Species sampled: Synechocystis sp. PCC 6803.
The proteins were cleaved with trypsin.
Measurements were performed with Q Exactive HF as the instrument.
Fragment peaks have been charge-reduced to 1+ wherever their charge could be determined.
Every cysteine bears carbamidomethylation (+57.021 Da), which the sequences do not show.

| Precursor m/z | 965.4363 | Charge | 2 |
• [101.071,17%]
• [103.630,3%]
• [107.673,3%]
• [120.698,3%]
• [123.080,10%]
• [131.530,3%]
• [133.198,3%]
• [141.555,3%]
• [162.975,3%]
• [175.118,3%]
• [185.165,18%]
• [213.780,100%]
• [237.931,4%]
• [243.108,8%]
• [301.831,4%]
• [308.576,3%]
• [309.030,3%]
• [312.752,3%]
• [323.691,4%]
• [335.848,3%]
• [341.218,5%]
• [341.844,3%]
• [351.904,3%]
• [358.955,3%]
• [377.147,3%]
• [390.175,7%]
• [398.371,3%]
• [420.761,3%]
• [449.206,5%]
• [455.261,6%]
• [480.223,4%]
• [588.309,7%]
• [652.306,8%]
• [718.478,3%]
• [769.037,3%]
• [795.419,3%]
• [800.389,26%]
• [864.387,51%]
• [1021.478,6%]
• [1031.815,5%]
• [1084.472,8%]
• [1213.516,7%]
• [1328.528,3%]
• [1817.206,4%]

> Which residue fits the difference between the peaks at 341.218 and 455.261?
Subtraction gives 114.043, which matches the residue mass of asparagine (N) (114.043).

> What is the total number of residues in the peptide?
It has 17 residues.

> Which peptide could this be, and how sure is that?
VIQNFDEGYPDATGTM(ox)R [99%]

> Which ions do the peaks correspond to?
immonium Q 101.071
y_1 175.118
a_2 185.165
b_3 341.218
int NFD 377.147
int QNF 390.175
b_4 455.261
y_4 480.223
y_6-CH4SO 588.309
y_6 652.306
y_8-CH4SO 800.389
y_8 864.387
y_10 1084.472
y_11 1213.516

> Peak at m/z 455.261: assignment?
m/z: 455.261 | Ion: b_4 | Description: the first 4 residues (VIQN), charge 1+

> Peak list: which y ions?
y1, y4, y6, y8, y10 and y11.

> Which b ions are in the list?
b3 and b4.

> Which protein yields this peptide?
Slr1855 protein (slr1855, P73606), residues 49 to 65.